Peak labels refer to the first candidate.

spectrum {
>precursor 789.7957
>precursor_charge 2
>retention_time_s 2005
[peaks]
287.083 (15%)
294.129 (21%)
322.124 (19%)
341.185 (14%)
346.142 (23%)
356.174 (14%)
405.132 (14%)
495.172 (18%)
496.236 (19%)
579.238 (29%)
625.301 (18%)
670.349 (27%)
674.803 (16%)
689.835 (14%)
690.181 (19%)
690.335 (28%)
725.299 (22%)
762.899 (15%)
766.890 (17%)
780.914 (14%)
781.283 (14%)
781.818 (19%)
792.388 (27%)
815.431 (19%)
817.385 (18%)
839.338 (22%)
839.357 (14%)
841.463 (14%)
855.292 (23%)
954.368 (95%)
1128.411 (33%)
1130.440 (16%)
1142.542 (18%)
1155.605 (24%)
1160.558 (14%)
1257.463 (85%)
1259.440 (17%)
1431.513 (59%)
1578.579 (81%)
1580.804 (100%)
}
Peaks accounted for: 294.13 a2; 322.12 b2; 725.30 y5; 781.28 parent-NH3++; 839.34 y6; 954.37 y7; 1128.41 y8; 1257.46 y9; 1431.51 y10; 1578.58 parent
Best candidate: FC(pam)EC(pam)DNFNC(pam)DR
Confidence: 99%
Theoretical neutral mass: 1577.5697 Da | Share of listed intensity explained: 41% | Backbone bonds with an ion: 6 of 10 | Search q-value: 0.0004 | Protein's organism: Homo sapiens | Neutral mass: 1577.577 Da | Order not fixed by the main ion series: F7-R11

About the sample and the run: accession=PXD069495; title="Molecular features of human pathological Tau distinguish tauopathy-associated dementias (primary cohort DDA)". The sample is from Homo sapiens. Digestion: trypsin. These spectra were measured on timsTOF Pro.